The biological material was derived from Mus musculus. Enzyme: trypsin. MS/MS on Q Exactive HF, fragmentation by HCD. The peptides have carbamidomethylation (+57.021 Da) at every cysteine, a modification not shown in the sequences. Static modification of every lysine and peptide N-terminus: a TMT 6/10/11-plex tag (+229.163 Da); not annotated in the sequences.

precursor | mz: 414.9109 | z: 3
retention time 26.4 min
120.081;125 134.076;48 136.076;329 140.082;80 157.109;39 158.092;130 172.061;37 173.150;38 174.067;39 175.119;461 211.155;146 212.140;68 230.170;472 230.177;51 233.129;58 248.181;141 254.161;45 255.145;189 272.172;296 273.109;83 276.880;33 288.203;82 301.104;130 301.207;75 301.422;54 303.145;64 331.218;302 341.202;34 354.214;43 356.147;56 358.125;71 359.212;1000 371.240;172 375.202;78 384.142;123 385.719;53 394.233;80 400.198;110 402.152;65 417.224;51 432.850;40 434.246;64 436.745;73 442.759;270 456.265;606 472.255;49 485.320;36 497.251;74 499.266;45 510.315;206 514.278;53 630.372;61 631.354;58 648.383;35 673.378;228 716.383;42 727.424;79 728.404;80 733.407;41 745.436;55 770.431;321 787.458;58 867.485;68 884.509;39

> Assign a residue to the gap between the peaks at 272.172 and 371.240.
The match is valine (V): gap 99.068, residue mass 99.068.

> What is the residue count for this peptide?
8 residues in total.

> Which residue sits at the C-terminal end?
Arginine, symbol R.

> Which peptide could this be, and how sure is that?
EPPYRVPR
Conf.: 99%

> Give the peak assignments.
[(359.212, "b_1"), (456.265, "b_2"), (230.170, "cleaved tag"), (175.119, "y_1"), (136.076, "imm Y"), (770.431, "y_6-NH3"), (331.218, "a_1"), (272.172, "y_2"), (442.759, "y_7(2+)"), (673.378, "y_5-NH3"), (510.315, "y_4-NH3"), (255.145, "y_2-NH3"), (371.240, "y_3"), (158.092, "y_1-NH3"), (394.233, "y_6(2+)"), (436.745, "b_5(2+)"), (867.485, "y_7-NH3"), (434.246, "y_7-NH3(2+)"), (787.458, "y_6"), (514.278, "int PPYR"), (385.719, "y_6-NH3(2+)"), (417.224, "int PYR"), (254.161, "y_2-H2O"), (354.214, "y_3-NH3"), (716.383, "b_4"), (157.109, "y_1-H2O"), (884.509, "y_7")]

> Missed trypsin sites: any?
Count: 1. Location: after R5.